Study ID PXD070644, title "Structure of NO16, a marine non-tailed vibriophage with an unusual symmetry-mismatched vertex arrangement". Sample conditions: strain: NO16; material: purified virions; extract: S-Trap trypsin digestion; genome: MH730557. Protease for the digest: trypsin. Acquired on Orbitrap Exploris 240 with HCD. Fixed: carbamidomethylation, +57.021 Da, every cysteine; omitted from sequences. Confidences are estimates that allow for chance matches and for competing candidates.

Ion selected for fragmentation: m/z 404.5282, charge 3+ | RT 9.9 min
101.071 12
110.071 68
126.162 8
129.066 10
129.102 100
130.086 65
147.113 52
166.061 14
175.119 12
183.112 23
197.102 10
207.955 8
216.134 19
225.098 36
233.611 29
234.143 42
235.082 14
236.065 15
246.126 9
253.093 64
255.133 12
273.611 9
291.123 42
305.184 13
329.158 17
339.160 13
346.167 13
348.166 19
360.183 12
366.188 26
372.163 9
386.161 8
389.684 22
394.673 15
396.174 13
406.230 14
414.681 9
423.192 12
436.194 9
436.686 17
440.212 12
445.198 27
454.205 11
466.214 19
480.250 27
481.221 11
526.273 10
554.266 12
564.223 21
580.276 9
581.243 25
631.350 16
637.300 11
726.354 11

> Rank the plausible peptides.
DHGRDPQTASK
Conf.: confident, 99%

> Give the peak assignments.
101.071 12 Q immonium
110.071 68 H immonium
126.162 8 ?
129.066 10 ?
129.102 100 y1-H2O
130.086 65 y1-NH3
147.113 52 y1
166.061 14 ?
175.119 12 ?
183.112 23 ?
197.102 10 ?
207.955 8 ?
216.134 19 y2-H2O
225.098 36 a2
233.611 29 b4 2+
234.143 42 y2
235.082 14 b2-H2O
236.065 15 ?
246.126 9 ?
253.093 64 b2
255.133 12 ?
273.611 9 ?
291.123 42 b5 2+
305.184 13 y3
329.158 17 int GRD
339.160 13 ?
346.167 13 ?
348.166 19 ?
360.183 12 ?
366.188 26 y10 3+
372.163 9 ?
386.161 8 ?
389.684 22 ?
394.673 15 b7-H2O 2+
396.174 13 ?
406.230 14 y4
414.681 9 ?
423.192 12 ?
436.194 9 ?
436.686 17 ?
440.212 12 ?
445.198 27 b8-H2O 2+
454.205 11 b8 2+
466.214 19 b4
480.250 27 y9 2+
481.221 11 ?
526.273 10 ?
554.266 12 ?
564.223 21 b5-NH3
580.276 9 ?
581.243 25 b5
631.350 16 y6
637.300 11 ?
726.354 11 ?